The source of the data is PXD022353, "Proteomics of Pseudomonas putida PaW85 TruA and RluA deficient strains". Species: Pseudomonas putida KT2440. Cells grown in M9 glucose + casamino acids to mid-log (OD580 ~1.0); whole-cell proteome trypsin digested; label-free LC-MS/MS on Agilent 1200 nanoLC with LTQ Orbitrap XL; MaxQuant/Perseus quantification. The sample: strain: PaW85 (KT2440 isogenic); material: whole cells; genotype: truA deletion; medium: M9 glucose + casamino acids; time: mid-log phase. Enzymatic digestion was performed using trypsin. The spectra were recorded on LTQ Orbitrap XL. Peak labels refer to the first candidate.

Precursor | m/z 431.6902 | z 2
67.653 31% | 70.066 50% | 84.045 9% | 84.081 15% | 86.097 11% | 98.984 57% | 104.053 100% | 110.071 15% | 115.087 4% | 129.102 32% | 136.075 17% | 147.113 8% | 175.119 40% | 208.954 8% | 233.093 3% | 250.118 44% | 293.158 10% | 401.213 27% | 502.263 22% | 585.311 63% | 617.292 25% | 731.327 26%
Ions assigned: P immonium (70.066); E-H2O immonium (84.045); M immonium (104.053); y1 (175.119); y3 (401.213); y4 (502.263); y5 (617.292); y6 (731.327)
Match: MNDTPER, probability 0.99
PTMs: none; Molecular formula: C33H55N11O14S; Theoretical neutral mass: 861.3651 Da; Error: +0.9 ppm; Bond coverage: 5 of 6; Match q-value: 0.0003; Source protein: Lipase (PP_4168, Q88FD0); Position in protein: 1-7; Organism: Pseudomonas putida; Neutral mass: 861.366 Da